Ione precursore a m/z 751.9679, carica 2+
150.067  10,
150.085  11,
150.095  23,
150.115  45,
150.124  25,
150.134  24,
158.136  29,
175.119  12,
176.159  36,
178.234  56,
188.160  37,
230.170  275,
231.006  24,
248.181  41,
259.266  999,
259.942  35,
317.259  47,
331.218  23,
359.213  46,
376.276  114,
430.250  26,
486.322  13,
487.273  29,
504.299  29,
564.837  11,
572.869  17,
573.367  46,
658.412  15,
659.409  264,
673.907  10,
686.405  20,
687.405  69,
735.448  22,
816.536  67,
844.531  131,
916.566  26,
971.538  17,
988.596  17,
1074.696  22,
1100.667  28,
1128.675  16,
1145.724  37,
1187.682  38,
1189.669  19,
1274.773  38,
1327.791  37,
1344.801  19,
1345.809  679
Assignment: (+229.16)-EAGK(+229.16)PWK(+229.16)
Confidence: good, 90%
Calculated monoisotopic mass: 1501.9225 Da
Explained intensity: 27%
Backbone bonds with an ion: 5 of 6
Protein: 1-pyrroline-5-carboxylate dehydrogenase (rocA, P39634)
Residues: 122-128
Ion assignments: {"cleaved tag": 230.170, "a1": 331.218, "b1": 359.213, "y1": 376.276, "b2": 430.250, "b3": 487.273, "y6++": 572.869, "y3": 659.409, "a4": 816.536, "b4": 844.531}

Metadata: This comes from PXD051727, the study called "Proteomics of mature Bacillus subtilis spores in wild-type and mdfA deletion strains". Sample from Bacillus subtilis PY79. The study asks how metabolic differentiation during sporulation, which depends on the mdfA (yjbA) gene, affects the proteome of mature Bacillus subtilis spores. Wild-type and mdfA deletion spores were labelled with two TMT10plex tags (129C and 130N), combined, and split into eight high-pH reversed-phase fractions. The sample: strain: PY79; material: mature spores; extract: high pH reversed-phase peptide fraction; fraction: 6. Proteins were proteolysed with trypsin. Mass spectrometer used: Orbitrap Fusion.